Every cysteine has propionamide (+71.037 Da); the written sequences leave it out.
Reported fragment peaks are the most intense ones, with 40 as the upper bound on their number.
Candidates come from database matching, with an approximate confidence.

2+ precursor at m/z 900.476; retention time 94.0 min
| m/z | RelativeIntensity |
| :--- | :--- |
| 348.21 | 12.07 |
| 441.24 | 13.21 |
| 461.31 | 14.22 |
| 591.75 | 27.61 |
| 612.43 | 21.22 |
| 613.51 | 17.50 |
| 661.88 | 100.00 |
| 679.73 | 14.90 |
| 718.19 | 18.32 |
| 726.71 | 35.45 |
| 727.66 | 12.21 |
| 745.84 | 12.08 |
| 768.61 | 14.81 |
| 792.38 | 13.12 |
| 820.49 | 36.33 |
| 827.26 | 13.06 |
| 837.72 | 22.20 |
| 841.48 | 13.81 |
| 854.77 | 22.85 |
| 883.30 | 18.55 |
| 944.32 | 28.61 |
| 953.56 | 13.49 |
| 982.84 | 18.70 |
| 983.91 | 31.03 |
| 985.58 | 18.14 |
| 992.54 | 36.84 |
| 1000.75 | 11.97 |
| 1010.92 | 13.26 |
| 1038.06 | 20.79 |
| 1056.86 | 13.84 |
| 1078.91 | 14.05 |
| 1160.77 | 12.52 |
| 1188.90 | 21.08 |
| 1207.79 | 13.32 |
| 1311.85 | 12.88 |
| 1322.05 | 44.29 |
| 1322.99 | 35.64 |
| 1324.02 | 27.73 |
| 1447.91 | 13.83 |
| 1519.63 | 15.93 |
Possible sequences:
* FMSLPELQQNPLVQR 99%
Mods: none
Share of listed intensity explained: 38%
Backbone bonds with an ion: 7 of 14
Protein's organism: Homo sapiens
Peptide ends: one end was not made by the enzyme
Fragment matches: 348.21 [b3-H2O] | 461.31 [b4-H2O] | 612.43 [y5] | 718.19 [y12 2+] | 726.71 [y6] | 727.66 [y6 M+1] | 827.26 [y14 2+] | 837.72 [y7-NH3] | 854.77 [y7] | 982.84 [y8] | 1056.86 [b9-H2O] | 1078.91 [y9-NH3] | 1188.90 [b10] | 1207.79 [y10-NH3] | 1322.05 [y11] | 1322.99 [y11 M+1]

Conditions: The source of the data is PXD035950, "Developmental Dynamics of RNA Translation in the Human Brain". The sample material stems from Homo sapiens. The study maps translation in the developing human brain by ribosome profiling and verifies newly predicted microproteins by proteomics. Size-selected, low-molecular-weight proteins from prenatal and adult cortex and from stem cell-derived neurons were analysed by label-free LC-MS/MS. The sample: material: neurons. The digesting enzyme was trypsin. Spectra from LTQ Orbitrap Velos, fragmentation method CID. Fragment masses are of low resolution, good to about 0.5 m/z.